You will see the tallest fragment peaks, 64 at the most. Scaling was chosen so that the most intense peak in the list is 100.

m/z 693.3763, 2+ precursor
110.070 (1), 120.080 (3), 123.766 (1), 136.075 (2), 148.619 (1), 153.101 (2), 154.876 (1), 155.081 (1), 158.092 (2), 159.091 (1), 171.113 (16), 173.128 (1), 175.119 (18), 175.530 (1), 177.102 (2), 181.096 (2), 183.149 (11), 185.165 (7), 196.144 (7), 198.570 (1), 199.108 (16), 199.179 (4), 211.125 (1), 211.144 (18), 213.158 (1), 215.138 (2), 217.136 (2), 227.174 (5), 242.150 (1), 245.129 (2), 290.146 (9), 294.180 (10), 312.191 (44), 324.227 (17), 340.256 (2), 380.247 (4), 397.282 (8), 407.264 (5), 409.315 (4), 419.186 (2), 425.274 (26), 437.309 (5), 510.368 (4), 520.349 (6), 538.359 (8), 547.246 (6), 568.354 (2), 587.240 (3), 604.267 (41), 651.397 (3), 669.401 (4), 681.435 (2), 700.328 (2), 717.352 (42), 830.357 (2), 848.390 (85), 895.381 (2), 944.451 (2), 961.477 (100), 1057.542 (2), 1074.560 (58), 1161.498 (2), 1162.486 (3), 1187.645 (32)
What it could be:
1. TPLLLMLGQEDR | high
Modified residues: none
Formula: C60H104N16O19S
Mass error: -0.3 ppm
Bond coverage: 10 of 11
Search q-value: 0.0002
Peak assignments: 158.092 -> y1-NH3 | 171.113 -> a2 | 175.119 -> y1 | 181.096 -> b2-H2O | 183.149 -> PL-CO internal | 199.108 -> b2 | 199.179 -> LL-CO internal | 211.144 -> PL internal | 217.136 -> LM-CO internal | 227.174 -> LL internal | 245.129 -> LM internal | 290.146 -> y2 | 294.180 -> b3-H2O | 312.191 -> b3 | 324.227 -> PLL internal | 397.282 -> a4 | 407.264 -> b4-H2O | 419.186 -> y3 | 425.274 -> b4 | 437.309 -> PLLL internal | 510.368 -> a5 | 520.349 -> b5-H2O | 538.359 -> b5 | 547.246 -> y4 | 568.354 -> PLLLM internal | 587.240 -> y5-NH3 | 604.267 -> y5 | 669.401 -> b6 | 681.435 -> PLLLML internal | 700.328 -> y6-NH3 | 717.352 -> y6 | 848.390 -> y7 | 944.451 -> y8-NH3 | 961.477 -> y8 | 1057.542 -> y9-NH3 | 1074.560 -> y9 | 1187.645 -> y10

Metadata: Digested with trypsin. Spectrometer: Orbitrap Fusion Lumos.